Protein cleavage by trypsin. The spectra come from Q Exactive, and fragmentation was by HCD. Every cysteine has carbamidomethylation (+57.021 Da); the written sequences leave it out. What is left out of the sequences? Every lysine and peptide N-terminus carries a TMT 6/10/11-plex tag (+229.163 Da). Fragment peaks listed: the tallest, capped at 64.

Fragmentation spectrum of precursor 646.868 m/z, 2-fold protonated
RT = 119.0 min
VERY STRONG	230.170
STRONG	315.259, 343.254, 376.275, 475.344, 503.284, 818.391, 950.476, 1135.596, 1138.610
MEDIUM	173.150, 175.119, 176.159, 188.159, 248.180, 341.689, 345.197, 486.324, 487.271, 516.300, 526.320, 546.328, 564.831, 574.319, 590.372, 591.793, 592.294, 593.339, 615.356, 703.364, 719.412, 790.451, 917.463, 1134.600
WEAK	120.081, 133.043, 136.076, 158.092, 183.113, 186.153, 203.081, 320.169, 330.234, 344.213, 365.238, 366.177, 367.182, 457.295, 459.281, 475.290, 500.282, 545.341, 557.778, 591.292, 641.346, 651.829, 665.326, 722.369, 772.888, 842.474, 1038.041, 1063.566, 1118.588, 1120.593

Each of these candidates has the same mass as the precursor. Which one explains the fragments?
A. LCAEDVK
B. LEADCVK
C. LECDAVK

Candidate A. The counts of b and y ions that match are 12 for A, 6 for B and 6 for C.

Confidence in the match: 99%
Interpreted peaks: y1 376.275, y2 475.344, y3 590.372, y4 719.412, y5 790.451, y6 950.476, b1 343.254, b2 503.284, b3 574.319, b4 703.364, b5 818.391, b6 917.463, a1 315.259, a2 475.290, a3 546.328, imm(C(cam)) 133.043, whole tag 230.170